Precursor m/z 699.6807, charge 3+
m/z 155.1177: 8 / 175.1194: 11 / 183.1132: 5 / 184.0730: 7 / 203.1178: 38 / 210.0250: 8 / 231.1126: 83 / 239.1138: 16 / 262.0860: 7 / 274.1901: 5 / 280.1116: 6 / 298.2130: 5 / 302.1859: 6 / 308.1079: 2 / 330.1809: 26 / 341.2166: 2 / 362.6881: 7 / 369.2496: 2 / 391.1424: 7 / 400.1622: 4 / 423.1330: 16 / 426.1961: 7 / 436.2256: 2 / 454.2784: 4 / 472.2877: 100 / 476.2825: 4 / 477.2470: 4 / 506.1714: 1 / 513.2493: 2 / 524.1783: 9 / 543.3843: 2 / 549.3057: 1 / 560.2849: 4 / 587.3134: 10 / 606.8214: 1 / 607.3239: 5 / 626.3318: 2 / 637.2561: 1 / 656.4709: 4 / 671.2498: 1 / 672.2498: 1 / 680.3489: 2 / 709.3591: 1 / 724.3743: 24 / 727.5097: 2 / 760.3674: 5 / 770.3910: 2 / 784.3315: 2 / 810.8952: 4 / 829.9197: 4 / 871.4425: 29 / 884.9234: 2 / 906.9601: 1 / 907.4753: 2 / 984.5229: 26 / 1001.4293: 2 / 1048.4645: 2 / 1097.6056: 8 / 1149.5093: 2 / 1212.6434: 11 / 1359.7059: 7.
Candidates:
* (+26)-FGVFTC(cam)FDILFHDPTVR | fairly confident, 90%
Modified residues: an acetaldehyde adduct on the N-terminus and carbamidomethylation on C6
Calculated monoisotopic mass: 2096.0190 Da
Share of listed intensity explained: 81%
Cleavages seen: 14 of 16
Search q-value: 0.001
Taxon: Salmo salar
Residues whose order the peaks leave open: F1-G2, P14-T15
Peak identities: 175.1194 y1, 203.1178 a2, 231.1126 b2, 262.0860 int. TC(cam), 274.1901 y2, 280.1116 int. C(cam)F-28, 302.1859 a3, 308.1079 int. C(cam)F, 330.1809 b3, 362.6881 y6^2, 400.1622 int. FHD, 423.1330 int. C(cam)FD, 436.2256 y7^2, 454.2784 y4-18, 472.2877 y4, 477.2470 b4, 524.1783 int. TC(cam)FD, 549.3057 y9^2, 560.2849 b5-18, 587.3134 y5, 606.8214 y10^2, 680.3489 y11^2, 724.3743 y6, 760.3674 y12^2, 810.8952 y13^2, 871.4425 y7, 984.5229 y8, 1097.6056 y9, 1212.6434 y10, 1359.7059 y11

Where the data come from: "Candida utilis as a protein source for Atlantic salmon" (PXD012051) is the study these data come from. The biological material was derived from Salmo salar. Cleaved with trypsin. The mass spectrometer was Q Exactive.